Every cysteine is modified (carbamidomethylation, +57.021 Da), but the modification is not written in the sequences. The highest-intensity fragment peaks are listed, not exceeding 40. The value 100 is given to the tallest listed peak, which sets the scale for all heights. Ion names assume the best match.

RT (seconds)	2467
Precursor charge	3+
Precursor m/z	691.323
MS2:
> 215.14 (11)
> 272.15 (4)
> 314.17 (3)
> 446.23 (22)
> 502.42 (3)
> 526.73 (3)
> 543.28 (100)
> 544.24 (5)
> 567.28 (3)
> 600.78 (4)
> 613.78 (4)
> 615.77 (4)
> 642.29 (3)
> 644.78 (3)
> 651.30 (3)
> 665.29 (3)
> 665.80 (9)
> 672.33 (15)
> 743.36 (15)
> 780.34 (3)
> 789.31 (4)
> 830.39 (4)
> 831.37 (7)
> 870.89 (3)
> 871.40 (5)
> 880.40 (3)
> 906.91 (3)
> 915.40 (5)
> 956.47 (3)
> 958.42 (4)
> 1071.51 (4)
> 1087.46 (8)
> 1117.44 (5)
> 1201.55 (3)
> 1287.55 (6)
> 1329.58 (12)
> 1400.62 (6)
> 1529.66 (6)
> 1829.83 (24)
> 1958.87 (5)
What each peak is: 215.14 [a_2], 272.15 [y_5 2+], 314.17 [b_3], 446.23 [y_4], 543.28 [y_5], 600.78 [b_11 2+], 665.29 [b_12 2+], 672.33 [y_6], 743.36 [y_7], 870.89 [y_16-H2O 2+], 906.91 [y_17-NH3 2+], 915.40 [y_17 2+], 956.47 [b_9], 1071.51 [b_10], 1329.58 [b_12], 1400.62 [b_13], 1529.66 [b_14], 1829.83 [y_17], 1958.87 [y_18]
Suggested sequence: LEAVTAHSFDEEAEPPSSR (prob. 99%)
Mods: none; Backbone bonds with an ion: 10 of 18; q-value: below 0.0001; Source protein: Oxysterol-binding protein (OSBPL1A, A0A3Q1MG93); Residues: 554-572; Organism: Bos taurus; Precursor neutral mass: 2070.947 Da

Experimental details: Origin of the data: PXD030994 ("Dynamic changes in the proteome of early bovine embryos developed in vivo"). The sample under study is from Bos taurus. The sample: strain: Holstein (donor dams); material: pooled embryos; setting: developed in vivo; time: 8-12 cell stage. The sample was digested using trypsin. MS used: timsTOF Pro.